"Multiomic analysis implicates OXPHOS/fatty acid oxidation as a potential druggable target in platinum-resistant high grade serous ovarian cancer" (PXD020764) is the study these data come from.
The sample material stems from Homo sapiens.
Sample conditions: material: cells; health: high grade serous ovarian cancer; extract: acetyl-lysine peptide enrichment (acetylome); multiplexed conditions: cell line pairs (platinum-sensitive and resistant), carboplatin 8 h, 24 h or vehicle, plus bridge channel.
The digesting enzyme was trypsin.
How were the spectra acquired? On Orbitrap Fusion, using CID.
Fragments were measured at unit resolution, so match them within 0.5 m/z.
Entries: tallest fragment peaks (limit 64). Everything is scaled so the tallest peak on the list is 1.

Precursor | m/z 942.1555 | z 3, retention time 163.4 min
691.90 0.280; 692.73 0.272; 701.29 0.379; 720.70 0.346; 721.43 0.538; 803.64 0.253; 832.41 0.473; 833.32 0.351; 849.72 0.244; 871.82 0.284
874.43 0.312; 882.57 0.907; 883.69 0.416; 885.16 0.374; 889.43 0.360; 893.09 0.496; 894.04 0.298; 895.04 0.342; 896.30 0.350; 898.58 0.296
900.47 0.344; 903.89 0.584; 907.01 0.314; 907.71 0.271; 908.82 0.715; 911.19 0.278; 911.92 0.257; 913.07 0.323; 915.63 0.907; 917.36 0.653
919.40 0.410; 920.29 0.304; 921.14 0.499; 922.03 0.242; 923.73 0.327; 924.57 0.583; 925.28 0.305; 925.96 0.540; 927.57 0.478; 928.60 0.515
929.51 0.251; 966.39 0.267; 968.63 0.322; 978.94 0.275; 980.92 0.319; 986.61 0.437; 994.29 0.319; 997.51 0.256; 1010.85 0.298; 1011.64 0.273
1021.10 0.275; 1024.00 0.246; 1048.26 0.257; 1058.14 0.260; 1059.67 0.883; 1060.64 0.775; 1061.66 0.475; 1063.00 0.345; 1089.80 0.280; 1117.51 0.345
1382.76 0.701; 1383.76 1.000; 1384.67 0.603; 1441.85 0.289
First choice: (tmt)-SDTPAMLNPANVPTHLMVLCCVLR
How sure: 0.25
Precursor neutral mass: 2823.445 Da
Peak assignments: b5 701.29 | b6 832.41 | y18++ 997.51 | b17++ 1010.85 | y19++ 1063.00